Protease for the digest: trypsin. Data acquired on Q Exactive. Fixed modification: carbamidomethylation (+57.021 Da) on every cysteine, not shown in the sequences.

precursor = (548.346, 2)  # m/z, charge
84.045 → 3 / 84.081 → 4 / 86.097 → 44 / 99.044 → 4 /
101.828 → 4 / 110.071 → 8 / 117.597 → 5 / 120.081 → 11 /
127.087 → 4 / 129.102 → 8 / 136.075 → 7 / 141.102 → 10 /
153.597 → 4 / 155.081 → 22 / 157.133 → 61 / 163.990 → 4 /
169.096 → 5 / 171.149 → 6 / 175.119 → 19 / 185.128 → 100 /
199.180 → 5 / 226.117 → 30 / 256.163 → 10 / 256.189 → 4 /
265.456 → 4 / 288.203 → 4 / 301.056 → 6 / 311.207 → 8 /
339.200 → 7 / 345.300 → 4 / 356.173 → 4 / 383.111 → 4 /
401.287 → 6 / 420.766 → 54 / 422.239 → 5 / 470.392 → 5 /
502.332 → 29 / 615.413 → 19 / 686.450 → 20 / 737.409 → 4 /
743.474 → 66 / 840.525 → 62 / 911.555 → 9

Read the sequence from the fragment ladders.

The neutral mass of the precursor (m/z 548.346, 2+) is 1094.677 Da.

y series, read from the C-terminus, starting from water plus a proton (19.018):
y1 175.119: +156.101 = R
y2 288.203: +113.084 = L/I
y3 401.287: +113.084 = L/I
y4 502.332: +101.045 = T
y5 615.413: +113.081 = L/I
y6 686.450: +71.037 = A
y7 743.474: +57.024 = G
y8 840.525: +97.051 = P
y9 911.555: +71.030 = A
The gap from the last y ion to the whole peptide (MH+) is 184.13, which corresponds to a gap, perhaps A + L/I

Start at 1.007 (a proton) and follow the b series from the N-terminus:
b2 185.128: +184.121 = a gap, perhaps A + L/I
b3 256.163: +71.035 = A

Putting the steps together: <gap 184.121>APGALTLLR. This is not a full sequence. L is written for L/I.

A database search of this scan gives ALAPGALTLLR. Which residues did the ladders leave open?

Gap 184.121 -> AL (184.121)
The peptide's calculated mass is 1094.681 Da.

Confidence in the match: almost certain, 99%
Interpreted peaks: 175.119 [y(1)]; 288.203 [y(2)]; 401.287 [y(3)]; 502.332 [y(4)]; 615.413 [y(5)]; 686.450 [y(6)]; 743.474 [y(7)]; 840.525 [y(8)]; 420.766 [y(8)++]; 911.555 [y(9)]; 185.128 [b(2)]; 256.163 [b(3)]; 157.133 [a(2)]; 127.087 [int PG-CO]; 141.102 [int AP-CO]; 155.081 [int PG]; 169.096 [int AP]; 226.117 [int APG]; 339.200 [int LAPG]; 86.097 [Imm-L/I]